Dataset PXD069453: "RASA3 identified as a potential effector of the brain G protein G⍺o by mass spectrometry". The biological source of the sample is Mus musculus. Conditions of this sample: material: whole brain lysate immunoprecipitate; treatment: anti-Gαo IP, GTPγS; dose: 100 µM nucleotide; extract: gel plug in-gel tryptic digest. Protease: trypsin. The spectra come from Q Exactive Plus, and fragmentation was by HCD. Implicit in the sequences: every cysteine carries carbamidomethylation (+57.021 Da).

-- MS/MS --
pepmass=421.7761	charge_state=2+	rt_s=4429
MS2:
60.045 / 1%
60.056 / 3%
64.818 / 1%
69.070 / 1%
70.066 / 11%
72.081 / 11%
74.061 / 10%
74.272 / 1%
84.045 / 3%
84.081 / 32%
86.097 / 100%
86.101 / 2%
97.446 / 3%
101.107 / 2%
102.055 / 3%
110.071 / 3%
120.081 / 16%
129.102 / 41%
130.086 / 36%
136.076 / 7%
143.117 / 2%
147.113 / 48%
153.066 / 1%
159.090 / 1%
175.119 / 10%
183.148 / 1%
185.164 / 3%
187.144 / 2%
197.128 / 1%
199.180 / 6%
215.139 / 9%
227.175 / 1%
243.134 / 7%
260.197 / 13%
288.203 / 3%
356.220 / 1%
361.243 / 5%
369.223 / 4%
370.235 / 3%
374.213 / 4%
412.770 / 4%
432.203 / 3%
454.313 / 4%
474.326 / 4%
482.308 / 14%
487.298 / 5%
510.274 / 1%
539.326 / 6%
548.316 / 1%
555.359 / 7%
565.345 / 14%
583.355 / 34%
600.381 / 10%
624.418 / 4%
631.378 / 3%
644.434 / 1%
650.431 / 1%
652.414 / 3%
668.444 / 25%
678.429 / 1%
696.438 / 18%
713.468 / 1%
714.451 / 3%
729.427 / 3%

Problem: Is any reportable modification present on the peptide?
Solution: Yes, it has acetylation on the N-terminus.

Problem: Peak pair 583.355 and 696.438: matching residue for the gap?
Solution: The gap amounts to 113.083; the matching residue is leucine or isoleucine (L/I) at residue mass 113.084.

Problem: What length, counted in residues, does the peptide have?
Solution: It has 7 residues.

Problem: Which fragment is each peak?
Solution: 74.061 imm. T; 84.081 imm. K-NH3; 86.097 imm. L/I; 101.107 imm. K; 129.102 y1-H2O; 130.086 y1-NH3; 147.113 y1; 187.144 internal LT-CO; 197.128 internal LT-H2O; 199.180 internal IL-CO; 215.139 internal LT; 227.175 internal IL; 260.197 y2; 361.243 y3; 369.223 b3; 412.770 p-H2O 2+; 454.313 a4; 474.326 y4; 482.308 b4; 555.359 a5; 565.345 b5-H2O; 583.355 b5; 644.434 y6; 668.444 a6; 678.429 b6-H2O; 696.438 b6

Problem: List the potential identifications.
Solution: [+42.0106]-RGILTLK
Conf.: fairly high, 85%

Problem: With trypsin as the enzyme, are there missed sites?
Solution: 1, namely after R1.

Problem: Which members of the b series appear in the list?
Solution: b3, b4, b5 and b6.

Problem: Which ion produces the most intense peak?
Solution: m/z 86.097 corresponds to imm. L/I, i.e. the immonium ion of leucine or isoleucine.

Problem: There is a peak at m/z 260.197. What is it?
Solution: Peak m/z 260.197 -> y2: the last 2 residues (LK), charge 1+.